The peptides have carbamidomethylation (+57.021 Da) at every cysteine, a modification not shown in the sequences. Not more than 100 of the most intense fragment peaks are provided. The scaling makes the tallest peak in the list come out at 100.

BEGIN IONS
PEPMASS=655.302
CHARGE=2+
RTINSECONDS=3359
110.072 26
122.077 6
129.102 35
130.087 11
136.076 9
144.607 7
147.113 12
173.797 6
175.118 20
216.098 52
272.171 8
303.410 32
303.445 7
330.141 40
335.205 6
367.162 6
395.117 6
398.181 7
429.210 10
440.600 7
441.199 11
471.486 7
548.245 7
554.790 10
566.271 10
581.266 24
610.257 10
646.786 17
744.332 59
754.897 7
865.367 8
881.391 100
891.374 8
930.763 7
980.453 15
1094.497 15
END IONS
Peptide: SQNNIYSACPR
Probability correct: 90%
Formula: C53H84N18O19S
Monoisotopic mass: 1308.5881 Da
Backbone bonds with an ion: 4 of 10
Protein: Immunoglobulin mu Fc receptor (FCMR, O60667)
Residues: 310-320
Taxon: Homo sapiens
Measured neutral mass: 1308.589 Da
Order not fixed by the main ion series: S1-Q2, N4-C9
Peaks accounted for:
mz,ion
136.076,immonium Y
175.118,y1
216.098,b2
272.171,y2
330.141,b3
646.786,precursor-NH3++
980.453,y8
1094.497,y9

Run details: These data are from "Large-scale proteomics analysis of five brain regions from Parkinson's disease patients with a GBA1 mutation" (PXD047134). This sample is of Homo sapiens origin. Conditions of this sample: material: brain tissue; clinical group: idiopathic Parkinson's disease. Digestion was done with trypsin. Spectra were recorded on Q Exactive HF using HCD fragmentation.